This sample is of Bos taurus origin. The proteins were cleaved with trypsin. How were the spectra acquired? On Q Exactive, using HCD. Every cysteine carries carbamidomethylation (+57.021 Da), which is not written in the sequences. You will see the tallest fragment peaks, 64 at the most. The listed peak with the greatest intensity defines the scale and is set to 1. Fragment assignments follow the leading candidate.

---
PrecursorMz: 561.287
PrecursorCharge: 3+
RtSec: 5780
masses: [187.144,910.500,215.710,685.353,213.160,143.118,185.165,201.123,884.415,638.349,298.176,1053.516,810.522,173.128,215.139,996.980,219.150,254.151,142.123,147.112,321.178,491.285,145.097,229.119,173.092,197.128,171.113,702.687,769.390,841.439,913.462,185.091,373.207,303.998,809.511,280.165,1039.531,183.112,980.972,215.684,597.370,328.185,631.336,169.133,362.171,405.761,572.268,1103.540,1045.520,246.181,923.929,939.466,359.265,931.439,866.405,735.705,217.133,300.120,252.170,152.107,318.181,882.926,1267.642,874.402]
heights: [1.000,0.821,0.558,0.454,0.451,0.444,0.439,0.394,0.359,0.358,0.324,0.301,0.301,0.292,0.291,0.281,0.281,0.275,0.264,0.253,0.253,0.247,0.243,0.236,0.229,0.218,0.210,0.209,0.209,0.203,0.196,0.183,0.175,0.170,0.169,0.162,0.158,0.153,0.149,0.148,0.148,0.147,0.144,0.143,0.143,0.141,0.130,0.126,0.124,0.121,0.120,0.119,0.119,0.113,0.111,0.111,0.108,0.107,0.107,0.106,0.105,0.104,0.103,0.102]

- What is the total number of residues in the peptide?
  It contains 16 residues.

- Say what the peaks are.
  147.112 (y1); 321.178 (y3); 491.285 (y5); 572.268 (b6); 638.349 (y6); 685.353 (b7); 769.390 (y7); 866.405 (y8-H2O); 884.415 (y8); 913.462 (b9)

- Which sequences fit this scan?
  SGKPSDLLDMFGISSK
ID confidence: near certain